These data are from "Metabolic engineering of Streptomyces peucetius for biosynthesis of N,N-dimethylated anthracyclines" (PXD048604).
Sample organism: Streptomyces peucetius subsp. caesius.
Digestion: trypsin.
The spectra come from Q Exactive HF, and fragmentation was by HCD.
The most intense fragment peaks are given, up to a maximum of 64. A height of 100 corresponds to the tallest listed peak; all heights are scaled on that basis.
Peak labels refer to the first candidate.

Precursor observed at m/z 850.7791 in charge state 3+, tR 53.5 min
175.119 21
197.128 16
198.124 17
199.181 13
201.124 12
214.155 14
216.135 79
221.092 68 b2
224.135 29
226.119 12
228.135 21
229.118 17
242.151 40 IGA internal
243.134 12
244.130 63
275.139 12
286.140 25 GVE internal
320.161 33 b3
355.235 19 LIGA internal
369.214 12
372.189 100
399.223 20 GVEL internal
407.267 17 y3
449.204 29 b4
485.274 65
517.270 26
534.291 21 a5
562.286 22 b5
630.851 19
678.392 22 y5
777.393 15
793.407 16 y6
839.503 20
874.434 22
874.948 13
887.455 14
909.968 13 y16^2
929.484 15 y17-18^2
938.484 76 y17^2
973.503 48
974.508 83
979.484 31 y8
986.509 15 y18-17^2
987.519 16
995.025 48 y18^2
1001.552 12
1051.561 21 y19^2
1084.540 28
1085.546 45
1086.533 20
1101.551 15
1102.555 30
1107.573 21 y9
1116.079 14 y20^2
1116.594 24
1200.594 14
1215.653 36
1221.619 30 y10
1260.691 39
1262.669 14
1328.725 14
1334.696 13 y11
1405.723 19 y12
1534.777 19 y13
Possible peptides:
* YGVELIGANVEAINKGEDRDLFK - 0.99
Chemical formula: C113H180N30O37; Theoretical neutral mass: 2549.3126 Da; Precursor error: +1.1 ppm; Explained intensity: 38%; Species: Streptomyces peucetius; Observed mass: 2549.315 Da; Order taken from the database: Y1-G2, A8-V10, G16-E17, R19-D20, L21-K23